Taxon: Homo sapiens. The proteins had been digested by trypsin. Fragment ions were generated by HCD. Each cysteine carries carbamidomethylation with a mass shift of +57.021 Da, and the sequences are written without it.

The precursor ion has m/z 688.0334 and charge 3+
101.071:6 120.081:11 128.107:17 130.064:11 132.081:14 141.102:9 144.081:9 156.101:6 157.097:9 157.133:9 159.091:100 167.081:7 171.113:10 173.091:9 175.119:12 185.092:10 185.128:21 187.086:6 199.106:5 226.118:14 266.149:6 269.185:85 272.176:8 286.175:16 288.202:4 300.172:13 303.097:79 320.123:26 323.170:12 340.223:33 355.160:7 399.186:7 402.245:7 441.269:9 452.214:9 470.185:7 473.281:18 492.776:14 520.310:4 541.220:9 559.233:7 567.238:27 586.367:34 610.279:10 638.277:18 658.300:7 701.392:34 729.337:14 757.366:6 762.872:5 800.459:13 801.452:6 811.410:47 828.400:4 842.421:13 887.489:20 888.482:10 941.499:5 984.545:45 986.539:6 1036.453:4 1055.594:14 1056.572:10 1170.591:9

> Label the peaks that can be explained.
y1 +R = 175.119, y2 +I = 288.202, y3 +N = 402.245, y4 +A = 473.281, y5 +I = 586.367, y6 +D = 701.392, y7 +V = 800.459, y8 +S = 887.489, y9 +P = 984.545, y9^2 = 492.776, y15^2 = 811.410, b1 +[Acetyl]-I = 156.101, b2 +L = 269.185, b3 +A = 340.223, b4 +T = 441.269, b5-H2O = 520.310, a1 = 128.107, internal PS-CO = 157.097, internal LA-CO = 157.133, internal PS-H2O = 167.081, internal TP-CO = 171.113, internal AT = 173.091, internal PS = 185.092, internal LA = 185.128, internal TP = 199.106, internal PQ = 226.118, internal LAT = 286.175, internal PPQ = 323.170, internal PQE = 355.160, internal PSVD = 399.186, internal PPQE = 452.214, internal PQED = 470.185, internal PQEDA = 541.220, internal PPQED = 567.238, internal PPQEDA = 638.277, immonium Q = 101.071

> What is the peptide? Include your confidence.
- [Acetyl]-ILATPPQEDAPSVDIANIR - 99%

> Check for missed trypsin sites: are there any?
No missed sites.

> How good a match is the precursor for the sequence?
Theory gives m/z 688.0320; the error is then +2.0 ppm.